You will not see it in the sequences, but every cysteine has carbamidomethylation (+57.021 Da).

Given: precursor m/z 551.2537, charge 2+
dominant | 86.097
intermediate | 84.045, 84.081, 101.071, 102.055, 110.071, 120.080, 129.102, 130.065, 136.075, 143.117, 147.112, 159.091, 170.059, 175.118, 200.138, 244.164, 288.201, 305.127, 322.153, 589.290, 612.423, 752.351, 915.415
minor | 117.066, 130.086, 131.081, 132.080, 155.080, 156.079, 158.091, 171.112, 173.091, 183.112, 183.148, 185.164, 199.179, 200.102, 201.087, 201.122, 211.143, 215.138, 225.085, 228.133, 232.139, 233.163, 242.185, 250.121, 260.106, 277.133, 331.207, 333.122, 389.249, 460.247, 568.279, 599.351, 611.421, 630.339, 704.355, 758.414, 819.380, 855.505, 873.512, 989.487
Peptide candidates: {"WYYEEVGR": "99%"}
Matched intensity: 29%
Bonds covered: 7 of 7
Neutral mass: 1100.493 Da
Residues the ladder does not order: none
Fragment annotation:
175.118  y1
232.139  y2
331.207  y3
460.247  y4
589.290  y5
752.351  y6
915.415  y7
158.091  y1-NH3
322.153  a2
84.045  imm E-H2O
102.055  imm E
136.075  imm Y
159.091  imm W

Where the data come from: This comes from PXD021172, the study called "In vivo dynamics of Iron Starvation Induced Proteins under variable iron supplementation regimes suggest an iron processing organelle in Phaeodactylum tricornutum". The sample is from Phaeodactylum tricornutum. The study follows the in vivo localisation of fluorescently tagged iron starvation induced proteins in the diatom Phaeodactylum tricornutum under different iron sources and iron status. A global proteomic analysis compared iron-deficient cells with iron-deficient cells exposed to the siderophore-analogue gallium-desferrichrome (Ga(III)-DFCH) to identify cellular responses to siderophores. Sample details: material: cells. Proteins were cut into peptides with trypsin. Spectra from Q Exactive Plus.